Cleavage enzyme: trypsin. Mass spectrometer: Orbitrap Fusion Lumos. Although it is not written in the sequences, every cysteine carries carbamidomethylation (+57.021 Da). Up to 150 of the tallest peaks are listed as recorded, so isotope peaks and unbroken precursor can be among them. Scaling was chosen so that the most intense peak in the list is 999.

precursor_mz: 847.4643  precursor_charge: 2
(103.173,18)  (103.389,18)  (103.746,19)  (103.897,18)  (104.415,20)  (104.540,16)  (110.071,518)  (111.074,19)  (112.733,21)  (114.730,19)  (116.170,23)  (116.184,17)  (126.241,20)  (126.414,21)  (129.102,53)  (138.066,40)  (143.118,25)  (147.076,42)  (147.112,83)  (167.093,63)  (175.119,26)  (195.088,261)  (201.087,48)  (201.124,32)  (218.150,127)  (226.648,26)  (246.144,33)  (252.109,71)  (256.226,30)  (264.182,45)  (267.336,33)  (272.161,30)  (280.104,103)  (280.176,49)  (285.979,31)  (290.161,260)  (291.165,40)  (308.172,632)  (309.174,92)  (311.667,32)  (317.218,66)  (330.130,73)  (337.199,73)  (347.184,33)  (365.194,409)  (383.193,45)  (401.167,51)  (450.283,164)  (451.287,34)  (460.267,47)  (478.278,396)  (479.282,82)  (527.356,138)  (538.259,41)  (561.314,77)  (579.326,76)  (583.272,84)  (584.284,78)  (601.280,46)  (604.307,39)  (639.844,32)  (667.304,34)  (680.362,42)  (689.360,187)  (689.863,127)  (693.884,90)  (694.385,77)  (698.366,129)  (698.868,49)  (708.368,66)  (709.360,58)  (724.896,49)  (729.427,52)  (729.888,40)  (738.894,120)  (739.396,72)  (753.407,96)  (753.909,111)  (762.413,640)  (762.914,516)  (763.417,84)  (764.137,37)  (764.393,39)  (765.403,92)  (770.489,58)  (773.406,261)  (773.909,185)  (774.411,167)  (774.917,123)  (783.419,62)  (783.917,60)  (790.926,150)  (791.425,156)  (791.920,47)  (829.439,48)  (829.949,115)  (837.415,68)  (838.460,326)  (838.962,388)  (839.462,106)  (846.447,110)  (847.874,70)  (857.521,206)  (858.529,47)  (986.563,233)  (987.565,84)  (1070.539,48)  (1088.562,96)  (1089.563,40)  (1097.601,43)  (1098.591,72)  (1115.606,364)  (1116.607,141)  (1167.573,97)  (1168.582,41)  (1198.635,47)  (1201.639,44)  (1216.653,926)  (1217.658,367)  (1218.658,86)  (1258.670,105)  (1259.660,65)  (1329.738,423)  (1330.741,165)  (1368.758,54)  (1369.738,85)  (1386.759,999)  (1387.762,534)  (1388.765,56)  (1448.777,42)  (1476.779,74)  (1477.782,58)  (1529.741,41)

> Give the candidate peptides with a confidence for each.
- LGHGLTEESSRPLVAK [high, 99%]

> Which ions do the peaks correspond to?
1386.759 is y13, 1216.653 is y11, 762.413 is y14^2, 308.172 is b3, 1387.762 is y13 M+1, 110.071 is imm. H, 762.914 is y14^2 M+1, 1329.738 is y12, 365.194 is b4, 478.278 is b5, 838.962 is prec-H2O^2 M+1, 1217.658 is y11 M+1, 1115.606 is y10, 838.460 is prec-H2O^2, 195.088 is internal GH, 290.161 is b3-H2O, 986.563 is y9, 857.521 is y8, 689.360 is b13^2, 1330.741 is y12 M+1, 450.283 is a5, 791.425 is y15^2 M+1, 790.926 is y15^2, 1116.607 is y10 M+1, 527.356 is y5, 218.150 is y2, 689.863 is b13^2 M+1, 738.894 is b14^2, 753.909 is y14-H2O^2 M+1, 839.462 is prec-H2O^2 M+2, 1167.573 is b11, 753.407 is y14-H2O^2, 309.174 is b3 M+1, 765.403 is b15-H2O^2, 693.884 is y13^2, 1218.658 is y11 M+2, 1369.738 is y13-NH3, 987.565 is y9 M+1, 763.417 is y14^2 M+2, 147.112 is y1, 479.282 is b5 M+1, 694.385 is y13^2 M+1, 561.314 is b6-H2O, 579.326 is b6, 1476.779 is b14, 337.199 is a4, 739.396 is b14^2 M+1, 252.109 is internal GHG, 837.415 is b8, 708.368 is b7, 317.218 is y3, 167.093 is internal GH-CO, 1477.782 is b14 M+1, 770.489 is y7, 1388.765 is y13 M+2, 1368.758 is y13-H2O, 129.102 is y1-H2O, 280.176 is a3, 460.267 is b5-H2O, 1198.635 is y11-H2O, 791.920 is y15^2 M+2, 858.529 is y8 M+1, 1097.601 is y10-H2O, 1448.777 is a14, 680.362 is b13-H2O^2, 1168.582 is b11 M+1, 291.165 is b3-H2O M+1, 729.888 is b14-H2O^2, 451.287 is a5 M+1, 347.184 is b4-H2O, 201.124 is y2-NH3, 272.161 is internal GLT, 143.118 is a2, 111.074 is imm. H M+1

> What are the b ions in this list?
b3, b4, b5, b6, b7, b8, b11, b13 and b14.

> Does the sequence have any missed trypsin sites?
Missed sites: 0.

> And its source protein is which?
TetR/AcrR family transcriptional regulator (CTM58_13420, A0A2M8TQ02), residues 170 to 185; it is shared, with other genes numbering 4.

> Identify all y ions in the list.
y1, y2, y3, y5, y7, y8, y9, y10, y11, y12, y13, y14 and y15.